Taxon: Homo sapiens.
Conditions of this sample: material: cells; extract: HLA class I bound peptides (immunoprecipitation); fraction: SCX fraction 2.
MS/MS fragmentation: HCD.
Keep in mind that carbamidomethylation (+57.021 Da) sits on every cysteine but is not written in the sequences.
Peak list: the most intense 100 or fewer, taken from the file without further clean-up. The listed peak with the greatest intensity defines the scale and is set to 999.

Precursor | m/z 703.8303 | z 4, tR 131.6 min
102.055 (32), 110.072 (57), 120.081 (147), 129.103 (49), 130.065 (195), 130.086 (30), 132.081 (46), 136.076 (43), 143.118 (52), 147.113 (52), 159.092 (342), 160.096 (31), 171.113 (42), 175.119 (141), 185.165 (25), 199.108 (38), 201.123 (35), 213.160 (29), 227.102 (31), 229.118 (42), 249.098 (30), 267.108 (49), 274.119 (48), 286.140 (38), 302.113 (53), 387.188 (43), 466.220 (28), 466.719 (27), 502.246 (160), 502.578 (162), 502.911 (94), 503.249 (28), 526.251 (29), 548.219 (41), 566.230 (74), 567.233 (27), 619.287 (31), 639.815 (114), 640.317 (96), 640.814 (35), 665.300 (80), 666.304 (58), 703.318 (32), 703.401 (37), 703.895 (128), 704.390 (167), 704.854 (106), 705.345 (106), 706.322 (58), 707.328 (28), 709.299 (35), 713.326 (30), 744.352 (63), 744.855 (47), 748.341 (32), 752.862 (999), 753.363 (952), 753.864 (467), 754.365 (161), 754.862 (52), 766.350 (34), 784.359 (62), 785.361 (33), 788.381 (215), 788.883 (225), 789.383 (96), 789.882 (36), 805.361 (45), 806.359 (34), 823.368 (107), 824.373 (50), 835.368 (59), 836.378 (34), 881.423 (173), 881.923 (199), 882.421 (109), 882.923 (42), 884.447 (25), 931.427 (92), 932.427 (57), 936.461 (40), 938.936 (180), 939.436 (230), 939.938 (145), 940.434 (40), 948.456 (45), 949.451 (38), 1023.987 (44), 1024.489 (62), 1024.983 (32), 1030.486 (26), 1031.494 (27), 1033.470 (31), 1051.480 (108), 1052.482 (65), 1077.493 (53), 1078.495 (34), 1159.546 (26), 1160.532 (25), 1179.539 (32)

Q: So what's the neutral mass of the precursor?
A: By the relation M = (m/z − 1.00728) × 4, M is 2811.292 Da.

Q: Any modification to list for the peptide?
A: Modifications to report: none.

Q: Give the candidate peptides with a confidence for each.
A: EHNGQVTGIDWAPESNRIVTCGTDR
Certainty: firm
Close rivals: -

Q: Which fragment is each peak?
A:
* 752.862 = y13++
* 753.363 = y13++ 13C
* 753.864 = y13++ 13C2
* 159.092 = immonium W
* 939.436 = y16++ 13C
* 788.883 = y14++ 13C
* 788.381 = y14++
* 881.923 = y15++ 13C
* 938.936 = y16++
* 881.423 = y15++
* 502.578 = y13+++ 13C
* 754.365 = y13++ 13C3
* 502.246 = y13+++
* 939.938 = y16++ 13C2
* 175.119 = y1
* 639.815 = y11++
* 882.421 = y15++ 13C2
* 1051.480 = b10
* 823.368 = b8
* 640.317 = y11++ 13C
* 789.383 = y14++ 13C2
* 502.911 = y13+++ 13C2
* 665.300 = b6
* 566.230 = b5
* 1052.482 = b10 13C
* 744.352 = y13-NH3++
* 1024.489 = y18++ 13C
* 666.304 = b6 13C
* 110.072 = immonium H
* 302.113 = int. DW
* 143.118 = int. GI-CO
* 824.373 = b8 13C
* 267.108 = b2
* 274.119 = int. DW-CO
* 744.855 = y13-NH3++ 13C
* 805.361 = b8-H2O
* 1023.987 = y18++
* 387.188 = int. TGID
* 229.118 = int. ID
* 171.113 = int. GI
* 882.923 = y15++ 13C3
* 548.219 = b5-H2O
* 936.461 = b9
* 940.434 = y16++ 13C3
* 286.140 = int. GID
* 199.108 = int. PE-CO
* 789.882 = y14++ 13C3
* 201.123 = int. VT
* 709.299 = y6
* 640.814 = y11++ 13C2
* 806.359 = b8-H2O 13C
* 766.350 = b7
* 1024.983 = y18++ 13C2
* 748.341 = b7-H2O
* 102.055 = a1
* 619.287 = b11++
* 160.096 = immonium W 13C
* 1033.470 = b10-H2O
* 227.102 = int. PE
* 249.098 = b2-H2O
* 213.160 = int. IV
* 526.251 = b10++
* 503.249 = y13+++ 13C3
* 567.233 = b5 13C
* 185.165 = int. IV-CO

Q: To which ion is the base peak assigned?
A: Identity of m/z 752.862: y13++ - the last 13 residues (PESNRIVTCGTDR), charge 2+.

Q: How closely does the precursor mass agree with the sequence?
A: Error in ppm: -2.6 (calculated m/z 703.8321).

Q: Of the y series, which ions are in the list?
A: y1, y6, y11, y13, y14, y15, y16 and y18.

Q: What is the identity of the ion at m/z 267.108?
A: m/z 267.108 is b2: the first 2 residues (EH), charge 1+.